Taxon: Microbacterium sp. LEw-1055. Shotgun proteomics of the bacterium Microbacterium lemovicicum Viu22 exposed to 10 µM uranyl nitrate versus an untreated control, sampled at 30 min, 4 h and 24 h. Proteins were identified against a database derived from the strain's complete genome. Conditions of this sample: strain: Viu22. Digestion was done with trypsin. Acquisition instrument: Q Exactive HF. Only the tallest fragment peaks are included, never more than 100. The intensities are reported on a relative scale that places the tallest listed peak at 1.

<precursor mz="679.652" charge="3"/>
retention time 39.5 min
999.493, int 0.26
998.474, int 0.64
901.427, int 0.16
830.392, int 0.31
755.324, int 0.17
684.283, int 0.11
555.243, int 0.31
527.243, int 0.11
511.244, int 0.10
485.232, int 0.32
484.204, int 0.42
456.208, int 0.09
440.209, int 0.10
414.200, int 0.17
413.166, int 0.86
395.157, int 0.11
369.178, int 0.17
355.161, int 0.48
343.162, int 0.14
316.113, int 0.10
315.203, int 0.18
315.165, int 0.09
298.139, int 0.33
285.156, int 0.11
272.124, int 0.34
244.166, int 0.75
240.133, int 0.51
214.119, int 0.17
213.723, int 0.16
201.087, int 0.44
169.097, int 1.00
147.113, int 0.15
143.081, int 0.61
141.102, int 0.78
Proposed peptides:
* AAAEAAPAEDAAPAADEAEAPK - 99%
PTMs: none | Formula: C85H133N23O35 | Intensity explained: 67% | Bond coverage: 11 of 21 | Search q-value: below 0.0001
Explained peaks: 147.113 (y1), 244.166 (y2), 315.203 (y3), 830.392 (y8), 901.427 (y9), 998.474 (y10), 143.081 (b2), 214.119 (b3), 343.162 (b4), 414.200 (b5), 485.232 (b6), 315.165 (a4), 240.133 (int. AAP), 272.124 (int. AAE), 298.139 (int. PAE), 316.113 (int. AED), 355.161 (int. DAAP), 369.178 (int. EAAP), 413.166 (int. PAED), 484.204 (int. PAEDA), 555.243 (int. PAEDAA)